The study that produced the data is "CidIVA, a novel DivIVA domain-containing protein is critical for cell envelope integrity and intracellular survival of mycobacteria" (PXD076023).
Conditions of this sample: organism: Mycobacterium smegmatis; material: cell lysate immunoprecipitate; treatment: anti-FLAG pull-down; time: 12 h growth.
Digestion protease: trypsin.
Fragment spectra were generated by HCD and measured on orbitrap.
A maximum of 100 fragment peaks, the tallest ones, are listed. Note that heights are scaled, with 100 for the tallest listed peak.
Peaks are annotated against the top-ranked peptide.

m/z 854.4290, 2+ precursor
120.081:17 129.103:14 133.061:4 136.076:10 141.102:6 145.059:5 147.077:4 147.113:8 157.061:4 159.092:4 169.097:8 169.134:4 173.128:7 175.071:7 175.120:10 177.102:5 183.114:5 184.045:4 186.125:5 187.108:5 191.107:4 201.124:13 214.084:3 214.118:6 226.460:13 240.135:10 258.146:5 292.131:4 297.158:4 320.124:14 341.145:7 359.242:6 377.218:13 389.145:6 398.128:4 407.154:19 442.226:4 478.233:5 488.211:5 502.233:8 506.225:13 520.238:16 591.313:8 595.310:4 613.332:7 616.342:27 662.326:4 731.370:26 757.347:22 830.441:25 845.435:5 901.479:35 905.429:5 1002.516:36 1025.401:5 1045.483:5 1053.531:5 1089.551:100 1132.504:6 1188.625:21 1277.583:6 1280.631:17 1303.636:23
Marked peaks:
y1 175.120
y3 359.242
y6 616.342
y7 731.370
y8 830.441
y9 901.479
y10 1002.516
y11 1089.551
y12 1188.625
y13 1303.636
b2 201.124
b3 258.146
b5 520.238
b2-H2O 183.114
b3-H2O 240.135
b5-H2O 502.233
a2 173.128
precursor-H2O^2 845.435
int(SG) 145.059
int(VS-H2O) 169.097
int(VS) 187.108
int(SGF) 292.131
int(GFD) 320.124
int(SGFD) 407.154
immonium F 120.081
Top candidate: LSGFDVSTAVDGAEALR
Assignment confidence: 0.99
Theoretical neutral mass: 1706.8475 Da
Precursor mass error: -2.4 ppm
Intensity explained: 63%
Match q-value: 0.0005
Precursor neutral mass: 1706.843 Da